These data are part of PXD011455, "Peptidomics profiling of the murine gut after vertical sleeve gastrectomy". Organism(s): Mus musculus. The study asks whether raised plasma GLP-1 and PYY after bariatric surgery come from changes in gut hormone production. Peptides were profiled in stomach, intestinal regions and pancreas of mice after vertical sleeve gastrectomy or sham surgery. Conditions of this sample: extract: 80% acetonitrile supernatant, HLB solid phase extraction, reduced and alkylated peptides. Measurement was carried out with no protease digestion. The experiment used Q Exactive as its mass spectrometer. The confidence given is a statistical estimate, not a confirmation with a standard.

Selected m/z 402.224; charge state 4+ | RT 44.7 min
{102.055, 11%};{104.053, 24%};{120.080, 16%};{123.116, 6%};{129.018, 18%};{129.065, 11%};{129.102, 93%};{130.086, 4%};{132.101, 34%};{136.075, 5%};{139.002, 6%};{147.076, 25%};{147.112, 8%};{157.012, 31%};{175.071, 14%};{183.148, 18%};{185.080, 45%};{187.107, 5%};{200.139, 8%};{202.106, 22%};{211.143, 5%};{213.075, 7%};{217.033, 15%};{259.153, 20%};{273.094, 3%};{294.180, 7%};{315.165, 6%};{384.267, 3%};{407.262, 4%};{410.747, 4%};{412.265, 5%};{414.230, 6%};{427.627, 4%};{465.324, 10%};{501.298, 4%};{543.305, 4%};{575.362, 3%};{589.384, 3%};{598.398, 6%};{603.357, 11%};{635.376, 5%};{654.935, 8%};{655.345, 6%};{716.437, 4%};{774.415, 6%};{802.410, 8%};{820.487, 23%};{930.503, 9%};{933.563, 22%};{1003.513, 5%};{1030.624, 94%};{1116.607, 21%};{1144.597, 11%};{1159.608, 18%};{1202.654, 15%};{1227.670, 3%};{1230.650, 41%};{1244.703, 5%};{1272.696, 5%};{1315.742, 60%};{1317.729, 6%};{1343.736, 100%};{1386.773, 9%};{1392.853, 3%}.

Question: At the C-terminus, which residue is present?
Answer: Leucine or isoleucine, i.e. L/I.

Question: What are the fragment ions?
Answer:
m/z 132.101: y1
m/z 603.357: y5
m/z 200.139: b2
m/z 315.165: b3
m/z 414.230: b4
m/z 1003.513: b10
m/z 1159.608: b11
m/z 1230.650: b12
m/z 1343.736: b13
m/z 1202.654: a12
m/z 1315.742: a13
m/z 412.265: int. ARAL
m/z 104.053: immonium M
m/z 120.080: immonium F

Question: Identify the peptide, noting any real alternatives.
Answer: AKDVKFGADARALML
Assignment confidence: confident

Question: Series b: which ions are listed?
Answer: b2, b3, b4, b10, b11, b12 and b13.

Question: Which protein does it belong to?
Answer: 60 kDa heat shock protein, mitochondrial (Hspd1, P63038), residues 27 to 41.

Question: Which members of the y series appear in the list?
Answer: y1 and y5.

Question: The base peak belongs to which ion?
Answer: For m/z 1343.736, the assignment is b13: the first 13 residues (AKDVKFGADARAL), charge 1+.